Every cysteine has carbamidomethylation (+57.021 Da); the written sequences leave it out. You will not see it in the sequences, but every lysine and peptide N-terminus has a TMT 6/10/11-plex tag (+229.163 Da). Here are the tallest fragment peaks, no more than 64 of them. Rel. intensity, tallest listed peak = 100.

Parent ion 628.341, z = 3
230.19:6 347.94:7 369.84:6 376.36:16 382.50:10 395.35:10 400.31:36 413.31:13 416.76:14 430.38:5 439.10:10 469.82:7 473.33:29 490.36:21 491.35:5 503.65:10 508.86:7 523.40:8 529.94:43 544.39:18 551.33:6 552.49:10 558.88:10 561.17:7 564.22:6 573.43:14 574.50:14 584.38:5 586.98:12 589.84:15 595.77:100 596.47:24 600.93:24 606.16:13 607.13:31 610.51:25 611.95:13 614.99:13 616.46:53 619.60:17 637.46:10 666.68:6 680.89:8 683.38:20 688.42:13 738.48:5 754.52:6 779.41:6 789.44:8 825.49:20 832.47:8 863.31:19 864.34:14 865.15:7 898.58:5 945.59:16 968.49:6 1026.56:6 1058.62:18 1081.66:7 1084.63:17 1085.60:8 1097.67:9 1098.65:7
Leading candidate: QSCNILISTM(+15.99)NK
Probability: 99%
Mods: oxidation on M10
Elemental formula: C73[13C]8H141N19[15N]2O25S2
Monoisotopic mass: 1882.0058 Da
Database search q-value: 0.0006
Protein: Dynactin subunit 1 (DCTN1, Q14203)
Position in protein: 891-902
Organism: Homo sapiens
Peak assignments: 529.94 = b7++ | 473.33 = b6++ or y2-NH3 | 490.36 = y2 | 825.49 = y5 | 1058.62 = b7 | 376.36 = y1 | 945.59 = b6 | 573.43 = b8++ | 614.99 = b9-H2O++ | 688.42 = b10-H2O++ | 413.31 = y5++ | 637.46 = y3 | 832.47 = b5 | 469.82 = y6++ | 369.84 = y4++ | 491.35 = y2 isotope | 738.48 = y4

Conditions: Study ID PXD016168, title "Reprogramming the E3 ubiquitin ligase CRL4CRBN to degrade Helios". The sample comes from Homo sapiens. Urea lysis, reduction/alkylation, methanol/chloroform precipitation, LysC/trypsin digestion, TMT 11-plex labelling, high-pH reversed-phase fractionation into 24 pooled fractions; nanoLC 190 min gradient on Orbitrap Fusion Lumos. Conditions of this sample: run type: fraction series; strain: Jurkat; material: cells; health: T-cell acute lymphoblastic leukemia cell line; time: 4 hours; tmt channels: vehicle (DMSO) x3, ALV1 1 µM, ALV2 1 µM; fraction: 22. Digest: trypsin. Recorded with CID fragmentation (instrument: Orbitrap Fusion Lumos). Fragment tolerance: 0.5 m/z.